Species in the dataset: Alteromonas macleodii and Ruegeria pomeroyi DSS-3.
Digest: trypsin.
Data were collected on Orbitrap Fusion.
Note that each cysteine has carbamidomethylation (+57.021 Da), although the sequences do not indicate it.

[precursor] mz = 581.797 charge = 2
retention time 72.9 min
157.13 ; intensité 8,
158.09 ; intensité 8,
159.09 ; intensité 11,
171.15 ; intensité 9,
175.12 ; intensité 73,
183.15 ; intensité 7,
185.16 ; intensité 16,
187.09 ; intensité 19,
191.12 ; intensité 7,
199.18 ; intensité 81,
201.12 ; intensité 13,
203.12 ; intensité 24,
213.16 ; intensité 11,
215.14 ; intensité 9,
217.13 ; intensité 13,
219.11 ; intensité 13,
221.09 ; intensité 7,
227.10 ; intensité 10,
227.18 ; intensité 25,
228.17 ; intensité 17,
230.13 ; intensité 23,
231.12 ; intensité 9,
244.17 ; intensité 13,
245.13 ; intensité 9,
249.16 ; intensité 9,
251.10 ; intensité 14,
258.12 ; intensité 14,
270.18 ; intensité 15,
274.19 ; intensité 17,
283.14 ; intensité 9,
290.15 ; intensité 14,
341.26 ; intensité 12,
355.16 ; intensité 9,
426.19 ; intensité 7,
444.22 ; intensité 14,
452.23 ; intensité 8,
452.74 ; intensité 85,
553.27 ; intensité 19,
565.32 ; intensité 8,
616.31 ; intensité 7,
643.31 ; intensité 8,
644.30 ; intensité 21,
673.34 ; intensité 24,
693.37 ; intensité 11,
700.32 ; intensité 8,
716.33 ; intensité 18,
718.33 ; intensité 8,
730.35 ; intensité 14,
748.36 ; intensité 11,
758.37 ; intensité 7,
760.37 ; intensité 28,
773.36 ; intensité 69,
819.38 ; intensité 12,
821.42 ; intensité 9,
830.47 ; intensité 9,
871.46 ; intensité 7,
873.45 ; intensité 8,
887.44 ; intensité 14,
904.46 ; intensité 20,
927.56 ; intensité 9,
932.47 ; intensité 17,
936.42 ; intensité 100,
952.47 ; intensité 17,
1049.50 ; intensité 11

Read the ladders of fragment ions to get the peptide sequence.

A neutral mass of 1161.579 Da follows from the precursor at m/z 581.797 with charge 2+.

y ladder as read from the C-terminus, with water plus a proton (19.018) as the base:
y1 175.12: +156.10 = R
y3 452.23: +277.11 = a gap (could be N + Y, in either order)
y4 553.27: +101.04 = T
y5 716.33: +163.06 = Y
y6 773.36: +57.03 = G
y7 936.42: +163.06 = Y
y8 1049.50: +113.08 = L/I
Interval from the last y ion to the full peptide (MH+): 113.09 = L/I

What the steps support is LLYGYT[gap 277.11]R; they leave the rest open. Any L could be I.

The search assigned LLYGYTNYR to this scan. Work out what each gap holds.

277.11: NY, 277.106 by calculation
Its calculated mass is 1161.582 Da, and the precursor gives 1161.579.

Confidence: confident
Explained peaks:
  936.42 y7
  199.18 a2
  175.12 y1
  773.36 y6
  227.18 b2
  553.27 y4
  716.33 y5
  1049.50 y8
  693.37 b6-H2O
  158.09 y1-NH3
  452.23 y3